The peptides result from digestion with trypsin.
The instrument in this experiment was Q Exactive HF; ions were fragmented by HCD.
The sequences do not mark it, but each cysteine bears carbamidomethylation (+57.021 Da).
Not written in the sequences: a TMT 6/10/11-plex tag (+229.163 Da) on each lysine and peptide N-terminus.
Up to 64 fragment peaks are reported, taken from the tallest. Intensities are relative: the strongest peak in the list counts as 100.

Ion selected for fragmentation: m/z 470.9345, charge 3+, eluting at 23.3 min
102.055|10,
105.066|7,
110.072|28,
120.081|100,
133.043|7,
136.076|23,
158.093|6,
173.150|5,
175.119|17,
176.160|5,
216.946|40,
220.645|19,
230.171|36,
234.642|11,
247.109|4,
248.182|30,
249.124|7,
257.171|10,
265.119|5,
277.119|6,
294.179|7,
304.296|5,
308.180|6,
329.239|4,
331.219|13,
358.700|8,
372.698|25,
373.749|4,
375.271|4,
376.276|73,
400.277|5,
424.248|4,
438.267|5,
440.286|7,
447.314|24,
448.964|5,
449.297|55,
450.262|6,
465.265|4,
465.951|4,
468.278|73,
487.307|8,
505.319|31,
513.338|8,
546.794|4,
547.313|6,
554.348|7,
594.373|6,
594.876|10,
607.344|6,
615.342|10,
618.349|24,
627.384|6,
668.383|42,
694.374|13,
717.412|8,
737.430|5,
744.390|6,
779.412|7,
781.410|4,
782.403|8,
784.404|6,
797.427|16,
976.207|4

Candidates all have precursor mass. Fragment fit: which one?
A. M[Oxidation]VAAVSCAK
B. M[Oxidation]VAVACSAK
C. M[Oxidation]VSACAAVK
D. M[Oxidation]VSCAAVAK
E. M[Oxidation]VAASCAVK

M[Oxidation]VAAVSCAK, labeled A. Ion types: b and y; matched: 7 for A, 5 for B, 1 for C, 2 for D and 3 for E.

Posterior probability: 99%
Ion assignments: 133.043 imm(C(cam)); 230.171 cleaved tag; 376.276 y1+; 447.314 y2+; 547.313 b3+; 554.348 b4-CH4SO+; 607.344 y3+; 618.349 b4+; 694.374 y4+; 717.412 b5+
Likely interfering peptide: THFEYEK (3+, m/z 471.26): 468.278 b2+; 505.319 y2+; 615.342 b3+; 668.383 y3+; 744.390 b4+; 797.427 y4+